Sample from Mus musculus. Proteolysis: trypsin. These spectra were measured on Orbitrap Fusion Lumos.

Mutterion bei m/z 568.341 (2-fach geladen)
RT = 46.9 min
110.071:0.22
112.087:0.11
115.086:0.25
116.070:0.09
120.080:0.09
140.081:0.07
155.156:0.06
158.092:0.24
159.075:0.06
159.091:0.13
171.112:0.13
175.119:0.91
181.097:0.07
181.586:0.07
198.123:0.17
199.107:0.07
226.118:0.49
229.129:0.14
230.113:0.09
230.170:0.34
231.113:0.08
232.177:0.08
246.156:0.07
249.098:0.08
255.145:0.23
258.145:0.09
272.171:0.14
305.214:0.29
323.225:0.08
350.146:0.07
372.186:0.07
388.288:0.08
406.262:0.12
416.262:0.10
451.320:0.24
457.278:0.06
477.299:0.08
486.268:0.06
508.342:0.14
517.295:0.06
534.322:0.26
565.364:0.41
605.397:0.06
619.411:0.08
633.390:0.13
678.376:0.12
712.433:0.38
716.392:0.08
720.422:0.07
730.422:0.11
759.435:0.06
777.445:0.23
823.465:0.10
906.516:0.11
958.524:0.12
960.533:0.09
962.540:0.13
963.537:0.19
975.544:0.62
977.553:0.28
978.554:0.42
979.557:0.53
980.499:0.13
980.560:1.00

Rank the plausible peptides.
{"(+304.21)-TAGVSGLAR": "99%"}

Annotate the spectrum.
* 112.087 = imm. R-NH3
* 158.092 = y1-NH3
* 175.119 = y1
* 229.129 = y2-NH3
* 246.156 = y2
* 258.145 = internal SGL
* 305.214 = intact tag
* 406.262 = b1
* 416.262 = y4
* 477.299 = b2
* 486.268 = y5-NH3
* 534.322 = b3
* 605.397 = a4
* 633.390 = b4
* 720.422 = b5
* 730.422 = y8
* 759.435 = b6-H2O
* 777.445 = b6